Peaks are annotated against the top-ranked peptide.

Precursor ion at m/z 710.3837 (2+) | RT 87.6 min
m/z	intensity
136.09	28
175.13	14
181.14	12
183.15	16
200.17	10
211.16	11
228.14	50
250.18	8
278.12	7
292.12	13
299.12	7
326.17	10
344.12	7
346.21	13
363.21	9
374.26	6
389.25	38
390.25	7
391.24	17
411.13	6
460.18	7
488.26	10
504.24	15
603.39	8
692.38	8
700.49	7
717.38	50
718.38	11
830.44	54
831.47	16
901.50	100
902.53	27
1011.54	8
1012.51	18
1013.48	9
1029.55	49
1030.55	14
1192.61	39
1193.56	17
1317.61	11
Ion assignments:
m/z 136.09: Imm-Y
m/z 175.13: y1
m/z 200.17: a2
m/z 211.16: b2-NH3
m/z 228.14: b2
m/z 363.21: a3
m/z 374.26: b3-NH3
m/z 389.25: y3
m/z 390.25: y3 M+1
m/z 391.24: b3
m/z 504.24: y4
m/z 603.39: y5
m/z 700.49: y6-NH3
m/z 717.38: y6
m/z 718.38: y6 M+1
m/z 830.44: y7
m/z 831.47: y7 M+1
m/z 901.50: y8
m/z 902.53: y8 M+1
m/z 1011.54: y9-H2O
m/z 1012.51: y9-NH3
m/z 1029.55: y9
m/z 1030.55: y9 M+1
m/z 1192.61: y10
m/z 1193.56: y10 M+1
Proposed peptide: LNYQAINVDTLR (99%)
PTMs: none
Monoisotopic mass: 1418.7518 Da
Precursor error: +0.8 ppm
Explained intensity: 81%
Bonds covered: 9 of 11
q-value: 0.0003
Taxon: Solanum lycopersicum
Neutral mass: 1418.753 Da
Order taken from the database: L1-N2, T10-L11

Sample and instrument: The sample was taken from Solanum lycopersicum. Conditions of this sample: strain: Micro-Tom; material: fruit plastoglobules. enzyme=trypsin. Data acquired on Orbitrap Exploris 480. The fragment scans are low resolution (about ±0.5 m/z).